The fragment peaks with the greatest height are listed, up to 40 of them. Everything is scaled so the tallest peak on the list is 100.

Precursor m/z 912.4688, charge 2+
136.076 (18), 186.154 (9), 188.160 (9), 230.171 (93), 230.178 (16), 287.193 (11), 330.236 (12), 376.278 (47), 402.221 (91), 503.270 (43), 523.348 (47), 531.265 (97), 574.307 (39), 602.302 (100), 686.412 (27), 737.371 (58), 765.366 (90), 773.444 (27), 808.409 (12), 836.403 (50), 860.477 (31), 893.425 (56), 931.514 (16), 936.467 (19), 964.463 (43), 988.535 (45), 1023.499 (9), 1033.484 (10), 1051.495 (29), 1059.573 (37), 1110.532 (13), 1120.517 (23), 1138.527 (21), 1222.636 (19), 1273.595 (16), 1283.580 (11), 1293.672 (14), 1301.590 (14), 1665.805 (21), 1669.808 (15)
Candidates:
1) [TMT6plex]-GDEAYAGASSYFK[TMT6plex] | 99%
Share of listed intensity explained: 94%; Backbone bonds with an ion: 12 of 12; Protein match: Tryptophanase (tnaA, Q24Q61); Protein positions: 74-86; Species: Desulfitobacterium hafniense; Neutral mass: 1822.923 Da; Residues the ladder does not order: none
Fragment ions:
- Y immonium, 136.076
- intact tag, 230.171
- b1, 287.193
- y1, 376.278
- b2, 402.221
- a3, 503.270
- y2, 523.348
- b3, 531.265
- a4, 574.307
- b4, 602.302
- y3, 686.412
- a5, 737.371
- b5, 765.366
- y4, 773.444
- a6, 808.409
- b6, 836.403
- y5, 860.477
- b7, 893.425
- y6, 931.514
- a8, 936.467
- b8, 964.463
- y7, 988.535
- a9, 1023.499
- b9-H2O, 1033.484
- b9, 1051.495
- y8, 1059.573
- a10, 1110.532
- b10-H2O, 1120.517
- b10, 1138.527
- y9, 1222.636
- a11, 1273.595
- b11-H2O, 1283.580
- y10, 1293.672
- b11, 1301.590

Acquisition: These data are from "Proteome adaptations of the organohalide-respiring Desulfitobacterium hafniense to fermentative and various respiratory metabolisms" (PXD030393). The origin of the sample is Desulfitobacterium hafniense DCB-2. Recorded for this sample: strain: DCB-2; material: cells; extract: OFF-Gel peptide fraction; fraction: 01. The digesting enzyme was trypsin. MS/MS on Orbitrap Fusion Lumos, fragmentation by HCD.